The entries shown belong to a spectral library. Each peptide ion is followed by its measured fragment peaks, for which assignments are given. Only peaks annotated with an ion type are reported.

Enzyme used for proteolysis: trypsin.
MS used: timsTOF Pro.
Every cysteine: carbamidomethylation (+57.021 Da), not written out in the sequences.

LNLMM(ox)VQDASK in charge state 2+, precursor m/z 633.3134
228.134 16 b2
234.144 9 y2
378.149 7 internal MM(ox)V
414.194 17 internal VQDA
491.237 8 internal LMM(ox)V
530.255 20 y5-H2O
531.239 27 y5-NH3
548.263 63 y5
624.305 10 precursor-H2O^2
647.334 72 y6
718.361 9 b6
730.366 33 y7-CH4SO
794.366 100 y7
861.410 92 y8-CH4SO
925.409 90 y8
974.491 46 y9-CH4SO
1038.491 78 y9
ID confidence: 0.98

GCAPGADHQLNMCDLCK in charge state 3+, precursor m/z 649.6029
290.116 1 y2-NH3
307.140 8 y2
341.144 2 internal PGAD
407.103 2 internal MCD
420.225 9 y3
478.206 8 internal PGADH
521.147 2 internal NMCD
535.248 4 y4
606.261 10 internal PGADHQ
695.280 6 y5
772.819 2 y13-NH3^2
773.318 2 y13-NH3^2+i
826.322 11 y6
940.368 12 y7
1053.442 4 y8
1164.492 3 y9-NH3
1181.501 2 y9
1416.556 2 y11-NH3
1433.592 2 y11
1504.621 3 y12
1561.652 14 y13
1640.677 17 b15
1658.702 100 y14
1711.723 5 y15-H2O
1729.740 26 y15
ID confidence: 0.99

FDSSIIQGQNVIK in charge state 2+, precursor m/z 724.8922
263.100 17 b2
332.125 7 b3-H2O
342.175 6 internal QNV
385.210 4 y7-NH3^2
393.726 4 y7^2
401.239 11 internal SSII
419.155 27 b4-H2O
473.306 5 y4
532.242 15 b5-H2O
601.375 6 y5
645.323 5 b6-H2O
658.385 50 y6
769.420 39 y7-NH3
786.443 93 y7
899.529 100 y8
1012.615 13 y9
1186.680 10 y11
1301.695 7 y12
ID confidence: 0.99

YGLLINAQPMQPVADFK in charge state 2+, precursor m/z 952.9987
294.177 2 y2
334.173 14 b3
409.209 3 y3
419.262 7 a4
427.231 3 internal INAQ
447.260 16 b4
480.239 8 y4
532.348 7 a5
560.341 16 b5
657.354 7 b6-NH3
674.381 5 b6
676.363 36 y6
728.390 13 b7-NH3
745.416 14 b7
804.422 5 y7
873.478 25 b8
935.475 6 y8
1032.516 69 y9
1143.557 2 y10-NH3
1160.572 11 y10
1231.612 6 y11
1345.648 22 y12
1458.756 5 y13
1571.815 5 y14
1904.982 100 precursor
ID confidence: 0.99

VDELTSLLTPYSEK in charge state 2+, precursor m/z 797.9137
215.100 5 b2
316.145 8 a3
326.166 4 internal ELT-H2O
344.142 35 b3
344.178 9 internal ELT
358.158 9 internal DEL
363.184 10 y3
429.232 10 a4
457.225 6 b4
477.197 5 internal PYSE
526.246 7 y4
540.263 10 b5-H2O
558.274 9 b5
605.295 5 y5-H2O
623.300 100 y5
626.338 7 y11^2
627.298 11 b6-H2O
706.333 5 y6-H2O
724.347 73 y6
740.377 9 b7-H2O
788.904 7 precursor-H2O^2
837.431 81 y7
871.478 4 b8
950.517 24 y8
1037.547 68 y9
1120.587 10 y10-H2O
1138.594 71 y10
1251.675 9 y11
1380.713 6 y12
1594.807 6 precursor
ID confidence: 0.99

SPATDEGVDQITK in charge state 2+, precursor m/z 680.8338
256.128 5 b3
329.181 2 a4
339.164 4 b4-H2O
357.179 4 b4
361.242 2 y3
385.167 4 internal PATD
454.187 3 b5-H2O
458.223 2 internal DQIT
472.201 6 b5
489.301 11 y4
601.245 4 b6
604.328 23 y5
628.308 19 y12-H2O^2
658.266 3 b7
703.392 8 y6
739.325 4 b8-H2O
743.391 3 y7-NH3
757.332 10 b8
760.415 35 y7
854.345 3 b9-H2O
871.441 6 y8-H2O
872.367 4 b9
889.457 20 y8
1000.419 5 b10
1004.487 29 y9
1105.534 32 y10
1113.498 2 b11
1158.569 3 y11-H2O
1176.574 16 y11
1273.623 73 y12
1360.652 100 precursor
ID confidence: 0.99